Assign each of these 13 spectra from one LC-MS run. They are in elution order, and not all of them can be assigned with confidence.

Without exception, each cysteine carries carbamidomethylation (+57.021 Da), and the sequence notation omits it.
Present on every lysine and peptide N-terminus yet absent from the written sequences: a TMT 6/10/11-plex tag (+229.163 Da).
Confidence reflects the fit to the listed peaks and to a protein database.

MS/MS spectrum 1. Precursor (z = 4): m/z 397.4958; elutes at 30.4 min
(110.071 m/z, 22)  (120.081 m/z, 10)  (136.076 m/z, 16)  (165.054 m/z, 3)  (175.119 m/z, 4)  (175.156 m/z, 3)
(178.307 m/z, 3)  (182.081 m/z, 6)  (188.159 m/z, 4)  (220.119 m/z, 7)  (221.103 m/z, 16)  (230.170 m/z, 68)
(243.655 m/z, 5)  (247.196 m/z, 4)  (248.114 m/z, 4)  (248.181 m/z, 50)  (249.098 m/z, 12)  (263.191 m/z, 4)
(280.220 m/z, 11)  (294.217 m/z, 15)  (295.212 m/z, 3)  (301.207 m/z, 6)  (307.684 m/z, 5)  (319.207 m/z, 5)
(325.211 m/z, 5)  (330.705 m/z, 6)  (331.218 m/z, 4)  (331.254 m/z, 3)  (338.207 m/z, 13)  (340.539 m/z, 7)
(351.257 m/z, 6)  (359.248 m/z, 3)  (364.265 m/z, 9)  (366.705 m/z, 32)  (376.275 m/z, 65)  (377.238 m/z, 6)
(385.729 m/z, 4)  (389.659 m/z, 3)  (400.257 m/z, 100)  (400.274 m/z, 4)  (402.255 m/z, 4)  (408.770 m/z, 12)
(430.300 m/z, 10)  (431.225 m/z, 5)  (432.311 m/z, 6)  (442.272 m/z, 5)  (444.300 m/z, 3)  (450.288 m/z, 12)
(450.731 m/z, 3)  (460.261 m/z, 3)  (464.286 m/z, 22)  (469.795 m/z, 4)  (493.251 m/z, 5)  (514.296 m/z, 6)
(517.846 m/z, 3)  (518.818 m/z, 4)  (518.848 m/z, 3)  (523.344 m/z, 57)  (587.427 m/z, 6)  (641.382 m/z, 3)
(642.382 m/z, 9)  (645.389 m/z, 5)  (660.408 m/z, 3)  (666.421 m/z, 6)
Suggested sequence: KPDQHFK
Estimated probability: 95%
Modified residues: only the fixed ones | Formula: C65[13C]12H122N15[15N]3O17 | Precursor mass error: -0.5 ppm | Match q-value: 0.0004 | Stretches of unproven order: P2-D3
Annotation:
  110.071 H immonium
  120.081 F immonium
  230.170 intact tag
  294.217 b1 2+
  330.705 y3 2+
  359.248 y1-NH3
  376.275 y1
  400.257 b3 2+
  464.286 b4 2+
  523.344 y2
  587.427 b1
  660.408 y3

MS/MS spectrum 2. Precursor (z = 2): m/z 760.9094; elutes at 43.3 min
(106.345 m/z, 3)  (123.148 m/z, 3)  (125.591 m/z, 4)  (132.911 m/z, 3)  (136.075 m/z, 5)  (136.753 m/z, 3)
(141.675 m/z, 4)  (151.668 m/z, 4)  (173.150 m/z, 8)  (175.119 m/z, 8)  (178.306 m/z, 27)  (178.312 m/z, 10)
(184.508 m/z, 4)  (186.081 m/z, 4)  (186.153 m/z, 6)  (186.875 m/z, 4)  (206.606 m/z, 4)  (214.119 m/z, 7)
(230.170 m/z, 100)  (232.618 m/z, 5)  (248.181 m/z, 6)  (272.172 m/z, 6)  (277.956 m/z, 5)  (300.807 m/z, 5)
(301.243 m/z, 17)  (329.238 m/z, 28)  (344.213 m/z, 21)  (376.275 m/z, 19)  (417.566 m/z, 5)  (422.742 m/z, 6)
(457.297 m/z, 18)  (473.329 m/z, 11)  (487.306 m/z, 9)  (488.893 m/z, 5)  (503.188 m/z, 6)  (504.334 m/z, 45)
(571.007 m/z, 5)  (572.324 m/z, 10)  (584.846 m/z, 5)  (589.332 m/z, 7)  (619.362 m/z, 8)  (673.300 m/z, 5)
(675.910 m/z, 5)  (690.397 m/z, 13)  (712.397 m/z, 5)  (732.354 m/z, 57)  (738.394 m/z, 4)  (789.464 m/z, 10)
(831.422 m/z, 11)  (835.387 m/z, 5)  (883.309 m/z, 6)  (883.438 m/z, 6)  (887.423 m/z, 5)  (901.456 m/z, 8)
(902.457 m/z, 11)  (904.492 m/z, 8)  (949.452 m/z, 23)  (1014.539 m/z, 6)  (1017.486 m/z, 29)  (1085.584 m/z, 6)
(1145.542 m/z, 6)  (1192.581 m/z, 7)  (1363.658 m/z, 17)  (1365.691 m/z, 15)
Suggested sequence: VQCDVADQK
Estimated probability: 99%
Modified residues: only the fixed ones | Formula: C58[13C]8H111N15[15N]2O21S | Precursor mass error: -1.8 ppm | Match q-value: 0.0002 | Taxon: Mus musculus | Specificity: one end was not made by the enzyme | Stretches of unproven order: none
Annotation:
  230.170 intact tag
  301.243 a1
  329.238 b1
  376.275 y1
  457.297 b2
  487.306 y2-NH3
  503.188 int. QCDV
  504.334 y2
  589.332 a3
  619.362 y3
  690.397 y4
  732.354 b4
  789.464 y5
  831.422 b5
  902.457 b6
  904.492 y6
  1017.486 b7
  1145.542 b8
  1192.581 y8

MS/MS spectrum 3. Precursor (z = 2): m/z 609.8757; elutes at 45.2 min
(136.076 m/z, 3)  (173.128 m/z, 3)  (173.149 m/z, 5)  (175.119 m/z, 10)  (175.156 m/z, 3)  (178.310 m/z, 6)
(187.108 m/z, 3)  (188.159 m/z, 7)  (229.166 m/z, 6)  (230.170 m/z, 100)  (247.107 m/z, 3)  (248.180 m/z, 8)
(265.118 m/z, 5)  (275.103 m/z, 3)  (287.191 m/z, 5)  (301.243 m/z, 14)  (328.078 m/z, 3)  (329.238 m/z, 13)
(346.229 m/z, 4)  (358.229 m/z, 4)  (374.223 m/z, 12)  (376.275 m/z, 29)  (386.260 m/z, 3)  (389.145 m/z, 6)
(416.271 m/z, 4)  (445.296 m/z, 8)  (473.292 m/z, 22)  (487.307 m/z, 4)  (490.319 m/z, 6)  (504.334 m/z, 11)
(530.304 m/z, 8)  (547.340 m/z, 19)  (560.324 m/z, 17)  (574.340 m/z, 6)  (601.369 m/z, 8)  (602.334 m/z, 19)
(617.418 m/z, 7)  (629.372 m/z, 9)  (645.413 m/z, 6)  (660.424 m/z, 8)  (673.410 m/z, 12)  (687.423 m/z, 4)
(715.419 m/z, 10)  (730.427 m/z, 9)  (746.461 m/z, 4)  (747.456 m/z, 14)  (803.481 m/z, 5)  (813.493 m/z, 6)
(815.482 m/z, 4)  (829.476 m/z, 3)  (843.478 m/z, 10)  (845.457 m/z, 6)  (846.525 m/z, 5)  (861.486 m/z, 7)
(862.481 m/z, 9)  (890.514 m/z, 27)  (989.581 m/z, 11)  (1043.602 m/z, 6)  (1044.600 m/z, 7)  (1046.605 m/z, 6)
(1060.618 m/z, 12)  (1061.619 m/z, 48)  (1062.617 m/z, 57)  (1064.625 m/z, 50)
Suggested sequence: VSGEIQK
Estimated probability: 99%
Modified residues: only the fixed ones | Formula: C48[13C]8H97N11[15N]2O16 | Precursor mass error: -1.4 ppm | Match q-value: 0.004 | Taxon: Mus musculus | Specificity: one end was not made by the enzyme | Stretches of unproven order: none
Annotation:
  230.170 intact tag
  301.243 a1
  329.238 b1
  376.275 y1
  416.271 b2
  445.296 a3
  473.292 b3
  487.307 y2-NH3
  504.334 y2
  574.340 a4
  601.369 precursor-NH3 2+
  602.334 b4
  617.418 y3
  687.423 a5
  715.419 b5
  746.461 y4
  803.481 y5
  815.482 a6
  843.478 b6
  890.514 y6

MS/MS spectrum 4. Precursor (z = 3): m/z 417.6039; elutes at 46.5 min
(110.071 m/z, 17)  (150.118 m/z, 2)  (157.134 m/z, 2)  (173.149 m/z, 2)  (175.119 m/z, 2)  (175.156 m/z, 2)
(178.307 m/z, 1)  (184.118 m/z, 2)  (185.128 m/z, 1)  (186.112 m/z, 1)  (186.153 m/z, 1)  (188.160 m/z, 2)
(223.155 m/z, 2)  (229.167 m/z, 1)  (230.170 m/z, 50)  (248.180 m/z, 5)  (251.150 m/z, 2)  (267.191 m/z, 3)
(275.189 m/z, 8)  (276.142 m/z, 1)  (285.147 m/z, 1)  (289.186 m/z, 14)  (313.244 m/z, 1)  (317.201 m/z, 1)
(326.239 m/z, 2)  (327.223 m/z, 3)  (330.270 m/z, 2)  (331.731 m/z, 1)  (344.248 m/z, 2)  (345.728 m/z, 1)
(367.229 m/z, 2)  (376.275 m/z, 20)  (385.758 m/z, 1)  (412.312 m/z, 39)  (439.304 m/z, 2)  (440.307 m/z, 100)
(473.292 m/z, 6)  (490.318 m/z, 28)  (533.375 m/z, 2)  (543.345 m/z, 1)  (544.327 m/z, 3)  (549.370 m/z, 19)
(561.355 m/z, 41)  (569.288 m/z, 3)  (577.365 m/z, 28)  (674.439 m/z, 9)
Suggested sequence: PLHLANK
Estimated probability: 99%
Modified residues: only the fixed ones | Formula: C52[13C]8H101N13[15N]2O13 | Precursor mass error: -1.1 ppm | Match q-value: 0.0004 | Taxon: Mus musculus | Stretches of unproven order: none
Annotation:
  110.071 H immonium
  157.134 int. LA-CO
  185.128 int. LA
  223.155 int. LH-CO
  230.170 intact tag
  251.150 int. LH
  289.186 b3 2+
  327.223 b1
  345.728 b4 2+
  376.275 y1
  412.312 a2
  440.307 b2
  473.292 y2-NH3
  490.318 y2
  543.345 y3-H2O
  544.327 y3-NH3
  549.370 a3
  561.355 y3
  577.365 b3
  674.439 y4

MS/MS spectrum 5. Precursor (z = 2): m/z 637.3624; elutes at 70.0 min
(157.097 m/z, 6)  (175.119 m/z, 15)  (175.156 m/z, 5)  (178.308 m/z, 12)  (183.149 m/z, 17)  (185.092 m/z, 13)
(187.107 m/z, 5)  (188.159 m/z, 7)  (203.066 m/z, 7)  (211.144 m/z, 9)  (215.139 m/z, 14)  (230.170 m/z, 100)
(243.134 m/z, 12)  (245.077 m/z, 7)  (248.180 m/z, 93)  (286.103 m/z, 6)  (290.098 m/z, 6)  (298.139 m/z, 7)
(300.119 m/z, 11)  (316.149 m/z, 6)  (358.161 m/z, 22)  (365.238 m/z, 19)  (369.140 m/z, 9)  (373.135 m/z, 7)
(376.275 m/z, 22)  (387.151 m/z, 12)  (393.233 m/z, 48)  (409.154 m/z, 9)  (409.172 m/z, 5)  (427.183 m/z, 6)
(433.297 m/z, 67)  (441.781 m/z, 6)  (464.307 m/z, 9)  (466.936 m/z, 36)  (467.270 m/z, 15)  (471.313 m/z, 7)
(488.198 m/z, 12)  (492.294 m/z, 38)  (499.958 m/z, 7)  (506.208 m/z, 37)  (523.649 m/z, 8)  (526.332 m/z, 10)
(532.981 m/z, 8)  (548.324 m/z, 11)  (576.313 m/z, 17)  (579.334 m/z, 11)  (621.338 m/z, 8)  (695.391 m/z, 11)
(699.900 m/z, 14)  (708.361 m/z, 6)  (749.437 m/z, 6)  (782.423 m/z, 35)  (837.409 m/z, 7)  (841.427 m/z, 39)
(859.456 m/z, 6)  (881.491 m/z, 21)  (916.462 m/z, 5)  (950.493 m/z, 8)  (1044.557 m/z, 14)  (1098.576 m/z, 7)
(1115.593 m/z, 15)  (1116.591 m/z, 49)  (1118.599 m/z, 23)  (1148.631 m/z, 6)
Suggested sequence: YVSFDGK
Estimated probability: 99%
Modified residues: only the fixed ones | Formula: C54[13C]8H94N10[15N]2O16 | Precursor mass error: -1.4 ppm | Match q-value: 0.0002 | Taxon: Mus musculus | Specificity: one end was not made by the enzyme | Stretches of unproven order: none
Annotation:
  230.170 intact tag
  365.238 a1
  376.275 y1
  393.233 b1
  433.297 y2
  464.307 a2
  548.324 y3
  579.334 b3
  695.391 y4
  782.423 y5
  841.427 b5
  881.491 y6

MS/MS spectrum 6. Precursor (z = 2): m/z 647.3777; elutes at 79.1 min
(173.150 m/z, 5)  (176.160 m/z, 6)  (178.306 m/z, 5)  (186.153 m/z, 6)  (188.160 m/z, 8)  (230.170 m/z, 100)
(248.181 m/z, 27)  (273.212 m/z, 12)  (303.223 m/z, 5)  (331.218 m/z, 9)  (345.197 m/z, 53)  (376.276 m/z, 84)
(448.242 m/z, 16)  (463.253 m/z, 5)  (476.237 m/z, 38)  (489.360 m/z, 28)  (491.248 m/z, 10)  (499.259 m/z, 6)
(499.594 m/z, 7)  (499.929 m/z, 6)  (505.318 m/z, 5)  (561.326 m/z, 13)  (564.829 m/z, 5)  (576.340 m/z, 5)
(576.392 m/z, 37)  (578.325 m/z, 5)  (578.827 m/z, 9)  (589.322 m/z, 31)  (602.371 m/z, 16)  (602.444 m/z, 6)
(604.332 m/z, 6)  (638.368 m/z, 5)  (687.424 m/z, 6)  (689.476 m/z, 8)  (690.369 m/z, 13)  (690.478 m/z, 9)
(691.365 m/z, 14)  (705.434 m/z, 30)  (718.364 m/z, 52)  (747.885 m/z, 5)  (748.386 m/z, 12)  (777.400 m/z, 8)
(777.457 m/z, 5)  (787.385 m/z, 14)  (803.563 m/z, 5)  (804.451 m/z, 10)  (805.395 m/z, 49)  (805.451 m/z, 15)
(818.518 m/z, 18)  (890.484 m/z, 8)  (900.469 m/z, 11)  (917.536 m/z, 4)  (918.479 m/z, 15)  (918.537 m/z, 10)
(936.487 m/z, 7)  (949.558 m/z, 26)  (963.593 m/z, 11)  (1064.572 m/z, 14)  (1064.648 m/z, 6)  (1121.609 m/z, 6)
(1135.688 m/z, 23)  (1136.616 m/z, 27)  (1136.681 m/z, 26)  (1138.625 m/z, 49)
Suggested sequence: DMLESIK
Estimated probability: 99%
Modified residues: only the fixed ones | Formula: C51[13C]8H102N10[15N]2O17S | Precursor mass error: -0.6 ppm | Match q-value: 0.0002 | Taxon: Mus musculus | Specificity: one end was not made by the enzyme | Stretches of unproven order: none
Annotation:
  230.170 intact tag
  345.197 b1
  376.276 y1
  448.242 a2
  476.237 b2
  489.360 y2
  561.326 a3
  576.392 y3
  589.322 b3
  638.368 precursor-H2O 2+
  687.424 y4-H2O
  690.369 a4
  705.434 y4
  718.364 b4
  777.400 a5
  787.385 b5-H2O
  805.395 b5
  818.518 y5
  890.484 a6
  900.469 b6-H2O
  918.479 b6
  949.558 y6

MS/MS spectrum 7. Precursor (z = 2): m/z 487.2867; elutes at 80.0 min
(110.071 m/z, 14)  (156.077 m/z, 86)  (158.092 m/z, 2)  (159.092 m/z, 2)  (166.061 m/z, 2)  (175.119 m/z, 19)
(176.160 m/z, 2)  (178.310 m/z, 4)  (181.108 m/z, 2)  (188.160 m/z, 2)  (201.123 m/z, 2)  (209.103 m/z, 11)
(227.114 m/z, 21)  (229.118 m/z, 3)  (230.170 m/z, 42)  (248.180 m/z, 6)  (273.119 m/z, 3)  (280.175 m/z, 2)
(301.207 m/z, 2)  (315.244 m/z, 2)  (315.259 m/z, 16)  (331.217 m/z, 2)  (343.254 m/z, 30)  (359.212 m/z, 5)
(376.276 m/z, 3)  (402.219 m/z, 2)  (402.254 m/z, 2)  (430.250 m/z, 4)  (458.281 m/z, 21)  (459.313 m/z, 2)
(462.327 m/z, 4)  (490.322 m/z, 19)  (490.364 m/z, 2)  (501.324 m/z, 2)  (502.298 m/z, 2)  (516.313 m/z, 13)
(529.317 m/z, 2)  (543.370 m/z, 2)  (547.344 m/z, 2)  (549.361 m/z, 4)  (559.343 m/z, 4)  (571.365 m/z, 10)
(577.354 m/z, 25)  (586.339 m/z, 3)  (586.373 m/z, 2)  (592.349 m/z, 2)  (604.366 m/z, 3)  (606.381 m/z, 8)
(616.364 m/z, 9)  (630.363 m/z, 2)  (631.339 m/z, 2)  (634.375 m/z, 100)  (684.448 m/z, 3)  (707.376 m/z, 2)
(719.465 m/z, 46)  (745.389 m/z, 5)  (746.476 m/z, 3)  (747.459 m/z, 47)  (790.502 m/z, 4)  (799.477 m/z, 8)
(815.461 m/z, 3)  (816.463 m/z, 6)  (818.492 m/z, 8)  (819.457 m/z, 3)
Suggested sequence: LFSGLAH
Estimated probability: 98%
Modified residues: only the fixed ones | Formula: C43[13C]4H73N10[15N]O11 | Precursor mass error: -0.7 ppm | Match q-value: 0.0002 | Taxon: Mus musculus | Specificity: one end was not made by the enzyme | Stretches of unproven order: none
Annotation:
  110.071 H immonium
  156.077 y1
  209.103 y2-H2O
  227.114 y2
  230.170 intact tag
  315.259 a1
  343.254 b1
  462.327 a2
  490.322 b2
  549.361 a3
  559.343 b3-H2O
  577.354 b3
  606.381 a4
  616.364 b4-H2O
  634.375 b4
  719.465 a5
  747.459 b5
  790.502 a6
  818.492 b6

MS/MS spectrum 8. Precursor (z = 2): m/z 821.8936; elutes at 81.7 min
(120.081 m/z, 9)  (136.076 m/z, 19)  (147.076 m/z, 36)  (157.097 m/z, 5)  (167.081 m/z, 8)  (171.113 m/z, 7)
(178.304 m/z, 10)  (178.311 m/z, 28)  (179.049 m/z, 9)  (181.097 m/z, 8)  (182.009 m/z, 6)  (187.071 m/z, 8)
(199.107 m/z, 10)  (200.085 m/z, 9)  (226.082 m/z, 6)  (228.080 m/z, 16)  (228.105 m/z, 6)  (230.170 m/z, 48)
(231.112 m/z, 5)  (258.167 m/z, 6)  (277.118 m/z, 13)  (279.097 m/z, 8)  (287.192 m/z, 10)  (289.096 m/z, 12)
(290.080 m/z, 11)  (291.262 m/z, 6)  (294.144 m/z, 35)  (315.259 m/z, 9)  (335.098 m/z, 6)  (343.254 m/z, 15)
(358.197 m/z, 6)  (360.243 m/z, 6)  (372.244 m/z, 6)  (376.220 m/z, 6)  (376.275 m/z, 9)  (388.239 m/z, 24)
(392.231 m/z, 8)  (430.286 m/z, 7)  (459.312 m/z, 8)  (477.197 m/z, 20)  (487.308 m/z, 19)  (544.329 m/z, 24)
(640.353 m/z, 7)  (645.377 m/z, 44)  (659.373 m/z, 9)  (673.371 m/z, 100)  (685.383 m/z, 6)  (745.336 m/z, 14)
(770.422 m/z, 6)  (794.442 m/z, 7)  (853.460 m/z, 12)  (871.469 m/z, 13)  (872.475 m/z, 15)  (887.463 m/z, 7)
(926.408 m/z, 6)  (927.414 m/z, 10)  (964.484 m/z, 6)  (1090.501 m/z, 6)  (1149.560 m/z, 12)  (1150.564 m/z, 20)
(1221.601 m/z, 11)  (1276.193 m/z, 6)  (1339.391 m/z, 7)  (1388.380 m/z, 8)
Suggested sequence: GTVGEPTYDAEFQ
Estimated probability: 99%
Modified residues: only the fixed ones | Formula: C70[13C]4H108N15[15N]O26 | Precursor mass error: +0.1 ppm | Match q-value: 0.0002 | Taxon: Mus musculus | Specificity: one end was not made by the enzyme | Stretches of unproven order: Y8-D9, A10-E11
Annotation:
  120.081 F immonium
  136.076 Y immonium
  147.076 y1
  157.097 int. VG
  171.113 int. PT-CO
  181.097 int. PT-H2O
  187.071 int. GE
  199.107 int. PT
  230.170 intact tag
  277.118 y2-NH3
  279.097 int. YD
  287.192 b1
  294.144 y2
  360.243 a2
  388.239 b2
  459.312 a3
  477.197 y4-NH3
  487.308 b3
  544.329 b4
  645.377 a5
  673.371 b5
  770.422 b6
  853.460 b7-H2O
  871.469 b7
  1149.560 b9

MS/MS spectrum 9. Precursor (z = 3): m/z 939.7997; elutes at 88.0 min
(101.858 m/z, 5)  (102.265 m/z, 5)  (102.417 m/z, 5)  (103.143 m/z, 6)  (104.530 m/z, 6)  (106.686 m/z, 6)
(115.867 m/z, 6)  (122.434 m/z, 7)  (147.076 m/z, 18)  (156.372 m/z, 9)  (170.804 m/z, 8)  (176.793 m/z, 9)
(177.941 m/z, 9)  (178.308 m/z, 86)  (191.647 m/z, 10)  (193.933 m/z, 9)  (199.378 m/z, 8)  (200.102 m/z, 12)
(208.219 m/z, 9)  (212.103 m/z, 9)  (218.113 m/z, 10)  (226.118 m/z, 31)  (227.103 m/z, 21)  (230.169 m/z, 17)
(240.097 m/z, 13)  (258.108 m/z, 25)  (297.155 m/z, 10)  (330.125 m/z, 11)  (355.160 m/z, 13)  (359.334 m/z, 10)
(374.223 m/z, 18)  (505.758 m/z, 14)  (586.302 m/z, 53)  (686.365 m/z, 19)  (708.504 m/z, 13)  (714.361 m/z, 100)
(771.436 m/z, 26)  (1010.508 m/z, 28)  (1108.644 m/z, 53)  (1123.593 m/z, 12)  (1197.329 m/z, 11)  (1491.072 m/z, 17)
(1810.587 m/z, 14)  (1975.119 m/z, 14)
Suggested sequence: GSPDQPQALPLPEQAQEQAQEQAQ
Estimated probability: 90%
Modified residues: only the fixed ones | Formula: C116[13C]4H190N33[15N]O44 | Precursor mass error: -0.2 ppm | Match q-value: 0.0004 | Taxon: Mus musculus | Specificity: one end was not made by the enzyme | Stretches of unproven order: G1-S2, P3-D4, P6-A8, P10-Q22
Annotation:
  147.076 y1
  200.102 y2-H2O
  218.113 y2
  230.169 intact tag
  297.155 int. PQA
  355.160 int. PEQ
  374.223 b2
  586.302 b4
  686.365 a5
  714.361 b5
  1010.508 b8
  1123.593 b9

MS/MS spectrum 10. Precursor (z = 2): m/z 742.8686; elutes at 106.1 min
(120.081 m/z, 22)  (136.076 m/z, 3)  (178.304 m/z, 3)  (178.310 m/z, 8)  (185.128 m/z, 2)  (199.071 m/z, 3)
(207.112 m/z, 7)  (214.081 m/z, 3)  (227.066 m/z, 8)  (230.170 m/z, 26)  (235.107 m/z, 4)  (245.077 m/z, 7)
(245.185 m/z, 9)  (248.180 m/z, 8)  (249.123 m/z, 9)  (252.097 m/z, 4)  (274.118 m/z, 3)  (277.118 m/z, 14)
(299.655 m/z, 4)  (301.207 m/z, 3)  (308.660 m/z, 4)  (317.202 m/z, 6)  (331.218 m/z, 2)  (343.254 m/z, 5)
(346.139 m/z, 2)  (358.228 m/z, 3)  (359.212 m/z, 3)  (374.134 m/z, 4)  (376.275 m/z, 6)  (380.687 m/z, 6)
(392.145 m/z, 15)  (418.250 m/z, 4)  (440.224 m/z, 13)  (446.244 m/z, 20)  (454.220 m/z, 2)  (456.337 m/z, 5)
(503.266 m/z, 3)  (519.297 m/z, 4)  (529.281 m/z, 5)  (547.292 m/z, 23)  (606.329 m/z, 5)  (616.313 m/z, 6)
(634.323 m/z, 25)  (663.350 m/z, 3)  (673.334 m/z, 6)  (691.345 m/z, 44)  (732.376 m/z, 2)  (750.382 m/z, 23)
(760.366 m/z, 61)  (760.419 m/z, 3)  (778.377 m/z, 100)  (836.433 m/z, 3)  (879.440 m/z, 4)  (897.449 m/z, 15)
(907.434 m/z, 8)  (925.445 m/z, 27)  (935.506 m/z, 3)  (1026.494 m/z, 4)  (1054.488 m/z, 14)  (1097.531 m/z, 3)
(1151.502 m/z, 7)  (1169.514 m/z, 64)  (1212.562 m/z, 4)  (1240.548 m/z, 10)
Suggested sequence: SETSGSFEDALL
Estimated probability: 99%
Modified residues: only the fixed ones | Formula: C61[13C]4H102N13[15N]O25 | Precursor mass error: -1.3 ppm | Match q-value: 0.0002 | Taxon: Mus musculus | Specificity: one end was not made by the enzyme | Stretches of unproven order: none
Annotation:
  120.081 F immonium
  185.128 int. AL
  207.112 int. SF-CO
  227.066 int. ED-H2O
  230.170 intact tag
  235.107 int. SF
  245.077 int. ED
  245.185 y2
  249.123 int. FE-CO
  277.118 int. FE
  317.202 b1
  374.134 int. FED-H2O
  392.145 int. FED
  418.250 a2
  446.244 b2
  519.297 a3
  529.281 b3-H2O
  547.292 b3
  606.329 a4
  616.313 b4-H2O
  634.323 b4
  663.350 a5
  673.334 b5-H2O
  691.345 b5
  750.382 a6
  760.366 b6-H2O
  778.377 b6
  897.449 a7
  907.434 b7-H2O
  925.445 b7
  1026.494 a8
  1054.488 b8
  1151.502 b9-H2O
  1169.514 b9
  1212.562 a10
  1240.548 b10

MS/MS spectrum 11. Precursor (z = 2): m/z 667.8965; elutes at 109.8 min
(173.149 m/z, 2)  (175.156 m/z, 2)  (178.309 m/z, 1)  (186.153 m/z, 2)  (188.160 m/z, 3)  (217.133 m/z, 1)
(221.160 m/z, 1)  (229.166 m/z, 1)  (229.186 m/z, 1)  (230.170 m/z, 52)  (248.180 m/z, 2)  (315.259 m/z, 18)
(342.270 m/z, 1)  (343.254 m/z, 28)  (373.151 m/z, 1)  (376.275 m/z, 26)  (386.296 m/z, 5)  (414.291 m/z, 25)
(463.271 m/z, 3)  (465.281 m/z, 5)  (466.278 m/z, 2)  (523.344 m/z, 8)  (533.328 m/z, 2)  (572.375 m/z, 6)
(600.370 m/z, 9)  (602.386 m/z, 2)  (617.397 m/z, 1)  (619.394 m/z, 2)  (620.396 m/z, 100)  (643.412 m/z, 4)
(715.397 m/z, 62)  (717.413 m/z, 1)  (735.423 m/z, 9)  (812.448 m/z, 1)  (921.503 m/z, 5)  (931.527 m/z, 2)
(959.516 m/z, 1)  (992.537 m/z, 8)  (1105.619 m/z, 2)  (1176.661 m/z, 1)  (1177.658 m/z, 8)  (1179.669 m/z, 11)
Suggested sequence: LAWDPFK
Estimated probability: 99%
Modified residues: only the fixed ones | Formula: C60[13C]8H101N11[15N]2O14 | Precursor mass error: -1.2 ppm | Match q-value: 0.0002 | Taxon: Mus musculus | Specificity: one end was not made by the enzyme | Stretches of unproven order: none
Annotation:
  230.170 intact tag
  315.259 a1
  343.254 b1
  373.151 int. AWD
  376.275 y1
  386.296 a2
  414.291 b2
  523.344 y2
  572.375 a3
  600.370 b3
  602.386 y3-H2O
  620.396 y3
  715.397 b4
  717.413 y4-H2O
  735.423 y4
  812.448 b5
  921.503 y5
  931.527 a6
  959.516 b6
  992.537 y6

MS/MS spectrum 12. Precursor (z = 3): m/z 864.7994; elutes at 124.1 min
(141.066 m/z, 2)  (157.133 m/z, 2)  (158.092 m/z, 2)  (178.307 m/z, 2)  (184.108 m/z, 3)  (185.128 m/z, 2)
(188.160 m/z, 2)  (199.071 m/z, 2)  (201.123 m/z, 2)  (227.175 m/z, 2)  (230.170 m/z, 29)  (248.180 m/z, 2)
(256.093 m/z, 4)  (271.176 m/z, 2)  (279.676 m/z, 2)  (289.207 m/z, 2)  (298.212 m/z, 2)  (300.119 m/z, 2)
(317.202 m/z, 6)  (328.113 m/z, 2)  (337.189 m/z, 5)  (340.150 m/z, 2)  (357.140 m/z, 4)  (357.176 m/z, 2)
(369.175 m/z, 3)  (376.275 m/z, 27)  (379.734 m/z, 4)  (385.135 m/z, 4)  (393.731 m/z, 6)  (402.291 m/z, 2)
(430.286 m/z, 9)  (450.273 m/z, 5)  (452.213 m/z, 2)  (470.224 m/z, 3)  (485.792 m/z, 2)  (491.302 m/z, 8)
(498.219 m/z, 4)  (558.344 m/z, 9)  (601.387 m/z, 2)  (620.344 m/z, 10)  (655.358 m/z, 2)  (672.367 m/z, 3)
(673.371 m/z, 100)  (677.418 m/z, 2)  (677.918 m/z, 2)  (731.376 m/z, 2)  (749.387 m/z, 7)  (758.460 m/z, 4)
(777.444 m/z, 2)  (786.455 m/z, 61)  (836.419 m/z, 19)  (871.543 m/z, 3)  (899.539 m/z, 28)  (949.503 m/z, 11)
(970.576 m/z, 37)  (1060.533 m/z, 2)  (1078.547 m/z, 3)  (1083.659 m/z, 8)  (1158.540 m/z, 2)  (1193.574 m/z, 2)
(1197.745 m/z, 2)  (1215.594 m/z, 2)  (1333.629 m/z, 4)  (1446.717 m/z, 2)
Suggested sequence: ESVQLYEDEVRELEQALRR as its M+1 isotope
Estimated probability: 25%
Annotation:
  158.092 y1-NH3
  655.358 b4-H2O
  673.371 b4
  786.455 b5
  949.503 b6
  1060.533 b7-H2O
  1078.547 b7
  1193.574 b8

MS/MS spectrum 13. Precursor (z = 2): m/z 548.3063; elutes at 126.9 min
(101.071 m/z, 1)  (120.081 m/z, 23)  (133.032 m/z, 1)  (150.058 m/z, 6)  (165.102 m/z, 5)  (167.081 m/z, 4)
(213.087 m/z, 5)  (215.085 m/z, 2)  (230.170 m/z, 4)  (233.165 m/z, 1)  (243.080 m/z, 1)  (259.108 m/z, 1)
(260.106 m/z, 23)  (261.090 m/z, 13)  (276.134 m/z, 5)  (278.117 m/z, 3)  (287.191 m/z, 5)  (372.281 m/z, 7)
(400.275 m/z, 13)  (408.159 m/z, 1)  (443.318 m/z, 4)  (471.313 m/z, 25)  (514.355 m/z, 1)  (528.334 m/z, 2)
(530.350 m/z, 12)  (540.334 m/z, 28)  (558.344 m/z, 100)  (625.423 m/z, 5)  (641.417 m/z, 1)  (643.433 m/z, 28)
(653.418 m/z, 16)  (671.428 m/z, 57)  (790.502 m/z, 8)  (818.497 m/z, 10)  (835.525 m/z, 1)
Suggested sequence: GLASLFQM
Estimated probability: 99%
Modified residues: only the fixed ones | Formula: C47[13C]4H83N10[15N]O13S | Precursor mass error: -1.5 ppm | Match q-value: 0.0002 | Taxon: Mus musculus | Specificity: one end was not made by the enzyme | Stretches of unproven order: none
Annotation:
  101.071 Q immonium
  120.081 F immonium
  150.058 y1
  230.170 intact tag
  260.106 y2-H2O
  261.090 y2-NH3
  276.134 int. FQ
  278.117 y2
  287.191 b1
  372.281 a2
  400.275 b2
  408.159 y3-NH3
  443.318 a3
  471.313 b3
  530.350 a4
  540.334 b4-H2O
  558.344 b4
  643.433 a5
  653.418 b5-H2O
  671.428 b5
  790.502 a6
  818.497 b6

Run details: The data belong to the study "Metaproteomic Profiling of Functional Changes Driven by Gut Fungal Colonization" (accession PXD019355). The sample was taken from Mus musculus. The sample: material: jejunal tissue. The peptides result from digestion with trypsin. Note that the data were acquired on Orbitrap Fusion Lumos with HCD fragmentation.